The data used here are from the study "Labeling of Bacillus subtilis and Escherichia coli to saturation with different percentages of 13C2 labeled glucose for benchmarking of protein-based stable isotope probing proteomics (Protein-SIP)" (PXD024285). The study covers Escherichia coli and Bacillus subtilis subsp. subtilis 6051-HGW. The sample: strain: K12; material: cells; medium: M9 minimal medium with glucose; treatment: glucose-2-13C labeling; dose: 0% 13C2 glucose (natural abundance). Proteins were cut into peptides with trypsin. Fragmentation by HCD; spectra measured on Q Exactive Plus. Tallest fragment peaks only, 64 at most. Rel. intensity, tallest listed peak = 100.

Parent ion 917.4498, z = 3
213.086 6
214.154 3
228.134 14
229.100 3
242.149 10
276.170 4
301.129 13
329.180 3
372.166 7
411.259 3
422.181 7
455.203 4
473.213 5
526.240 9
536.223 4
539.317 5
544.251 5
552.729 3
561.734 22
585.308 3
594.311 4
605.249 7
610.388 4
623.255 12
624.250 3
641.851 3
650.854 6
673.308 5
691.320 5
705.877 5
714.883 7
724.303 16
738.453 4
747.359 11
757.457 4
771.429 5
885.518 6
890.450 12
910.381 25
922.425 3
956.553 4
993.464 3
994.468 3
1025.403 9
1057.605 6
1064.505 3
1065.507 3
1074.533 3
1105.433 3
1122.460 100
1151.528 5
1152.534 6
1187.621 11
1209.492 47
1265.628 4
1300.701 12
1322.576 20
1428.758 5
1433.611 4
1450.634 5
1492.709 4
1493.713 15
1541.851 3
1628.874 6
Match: GGWATAFKAPSLLQLSPDWTSNSC(cam)R
Conf.: 0.99
Also possible: none close
Chemical formula: C122H184N34O37S; Calculated mass: 2749.3282 Da; Intensity explained: 81%; Bond coverage: 18 of 24; Protein match: Colicin I receptor (cirA, P17315); Location: 412-436; Precursor neutral mass: 2749.328 Da; Stretches of unproven order: G1-W3, K8-A9, P10-S11, S23-R25
Peak identities: 1122.460 = y9, 1209.492 = y10, 910.381 = y7, 561.734 = y9++, 1322.576 = y11, 724.303 = y6, 301.129 = b3, 1300.701 = b13, 623.255 = y5, 890.450 = b9, 1187.621 = b12, 242.149 = LQ internal, 526.240 = b6-H2O, 1025.403 = y8, 372.166 = b4, 422.181 = y3, 714.883 = b14++, 605.249 = y10++, 650.854 = b13++, 213.086 = PD internal, 1628.874 = b16, 1450.634 = y12, 771.429 = b15++, 544.251 = b6, 691.320 = b7, 673.308 = b7-H2O, 473.213 = b5, 705.877 = b14-H2O++, 1428.758 = b14, 539.317 = PSLLQ internal, 455.203 = b5-H2O, 1433.611 = y12-NH3, 594.311 = b12++, 276.170 = FK internal, 536.223 = y4, 1105.433 = y9-NH3, 641.851 = b13-H2O++, 411.259 = PSLL internal, 1541.851 = b15, 585.308 = b12-H2O++, 1074.533 = b11, 329.180 = QLS internal, 552.729 = y9-H2O++, 922.425 = y16-NH3++, 214.154 = LQ-CO internal